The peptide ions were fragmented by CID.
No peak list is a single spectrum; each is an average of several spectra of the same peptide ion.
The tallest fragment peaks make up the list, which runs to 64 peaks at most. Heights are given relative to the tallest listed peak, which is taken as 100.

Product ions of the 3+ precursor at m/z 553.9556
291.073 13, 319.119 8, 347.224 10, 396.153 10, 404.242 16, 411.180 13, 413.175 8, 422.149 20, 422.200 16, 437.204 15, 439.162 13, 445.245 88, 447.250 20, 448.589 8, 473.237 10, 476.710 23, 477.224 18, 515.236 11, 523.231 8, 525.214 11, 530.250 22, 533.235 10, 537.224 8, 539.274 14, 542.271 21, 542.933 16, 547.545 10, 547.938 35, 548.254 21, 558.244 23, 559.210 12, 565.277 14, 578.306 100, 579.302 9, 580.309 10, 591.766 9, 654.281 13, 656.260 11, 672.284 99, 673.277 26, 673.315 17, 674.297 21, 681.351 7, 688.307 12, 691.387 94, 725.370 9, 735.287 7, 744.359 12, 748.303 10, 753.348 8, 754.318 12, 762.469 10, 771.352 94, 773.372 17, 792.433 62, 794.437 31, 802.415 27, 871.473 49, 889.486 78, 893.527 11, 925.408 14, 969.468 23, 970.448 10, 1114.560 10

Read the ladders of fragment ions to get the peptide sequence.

The precursor, m/z 553.9556 with charge state 3+, has neutral mass 1658.845 Da.

y ladder from the C-terminus, baseline water + proton = 19.018:
y? 347.224: +328.206 = an open gap
y? 404.242: +57.018 = G
y? 578.306: +174.064 = maybe A + C, or S + S; order not shown
y? 691.387: +113.081 = L/I
y? 792.433: +101.046 = T
y? 889.486: +97.053 = P
Gap from the last y ion to MH+: 770.37 = an open gap

b ions: N-terminus first, starting mass one proton (1.007):
b? 411.180: +410.173 = an open gap
b? 558.244: +147.064 = F
b? 672.284: +114.040 = N
b? 771.352: +99.068 = V

Partial sequence: (410.173 Da)FNVPTL(174.064 Da)G(328.206 Da). L is written for L/I.

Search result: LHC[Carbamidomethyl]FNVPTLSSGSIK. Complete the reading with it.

410.173: LHC[Carbamidomethyl], 410.174 by calculation
174.064: SS, 174.064 by calculation
328.206: SIK, 328.211 by calculation
Peptide mass: 1658.845 Da (calculated).

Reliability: firm
Interpreted peaks: 319.12 internal-SSGS | 347.22 y3 | 404.24 y4 | 411.18 b3 | 422.15 internal-C[Carbamidomethyl]FN | 445.25 y9++ | 476.71 b8-NH3++ | 530.25 a4 | 547.94 parent-H2O+++ | 558.24 b4 | 578.31 y6 | 579.30 y6 13C | 654.28 b5-H2O | 672.28 b5 | 673.28 b5 13C | 691.39 y7 | 753.35 b6-H2O | 754.32 b6-NH3 | 771.35 b6 | 792.43 y8 | 871.47 y9-H2O | 889.49 y9